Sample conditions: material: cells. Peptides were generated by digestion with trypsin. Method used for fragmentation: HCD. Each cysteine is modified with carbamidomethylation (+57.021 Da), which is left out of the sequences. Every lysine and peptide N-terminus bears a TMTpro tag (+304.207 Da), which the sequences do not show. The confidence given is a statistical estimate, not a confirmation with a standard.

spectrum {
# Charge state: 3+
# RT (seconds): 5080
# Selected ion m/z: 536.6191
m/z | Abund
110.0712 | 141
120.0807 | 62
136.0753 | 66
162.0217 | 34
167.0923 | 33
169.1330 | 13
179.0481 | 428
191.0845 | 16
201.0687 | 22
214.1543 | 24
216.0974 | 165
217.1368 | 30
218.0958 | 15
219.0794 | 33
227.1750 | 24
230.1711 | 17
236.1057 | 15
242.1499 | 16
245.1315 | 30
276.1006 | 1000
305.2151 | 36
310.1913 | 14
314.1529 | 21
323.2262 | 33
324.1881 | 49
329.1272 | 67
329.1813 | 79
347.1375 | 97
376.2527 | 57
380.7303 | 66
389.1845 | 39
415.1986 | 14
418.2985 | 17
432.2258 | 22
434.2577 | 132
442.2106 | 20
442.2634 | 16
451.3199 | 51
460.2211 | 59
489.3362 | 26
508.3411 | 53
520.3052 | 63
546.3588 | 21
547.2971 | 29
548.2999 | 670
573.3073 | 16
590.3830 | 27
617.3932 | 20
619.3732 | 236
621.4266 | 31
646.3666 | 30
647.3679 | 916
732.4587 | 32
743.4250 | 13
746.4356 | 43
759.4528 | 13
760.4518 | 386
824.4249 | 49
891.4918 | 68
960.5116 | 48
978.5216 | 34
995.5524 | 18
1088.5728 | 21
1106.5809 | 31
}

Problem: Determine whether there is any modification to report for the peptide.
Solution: No, nothing to report.

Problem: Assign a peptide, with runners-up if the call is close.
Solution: ENVIMSQILPC 99%

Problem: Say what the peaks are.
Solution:
* 179.0481 = y1
* 276.1006 = y2
* 389.1845 = y3
* 434.2577 = b1
* 548.2999 = b2
* 647.3679 = b3
* 760.4518 = b4
* 891.4918 = b5
* 978.5216 = b6
* 1106.5809 = b7
* 743.4250 = b4-NH3
* 960.5116 = b6-H2O
* 1088.5728 = b7-H2O
* 520.3052 = a2
* 619.3732 = a3
* 732.4587 = a4
* 191.0845 = int MS-CO
* 201.0687 = int MS-H2O
* 214.1543 = int QI-CO
* 216.0974 = int SQ
* 217.1368 = int IM-CO
* 219.0794 = int MS
* 227.1750 = int IL
* 242.1499 = int QI
* 245.1315 = int IM
* 329.1272 = int MSQ-H2O
* 329.1813 = int SQI
* 347.1375 = int MSQ
* 442.2634 = int SQIL
* 460.2211 = int IMSQ
* 305.2151 = intact tag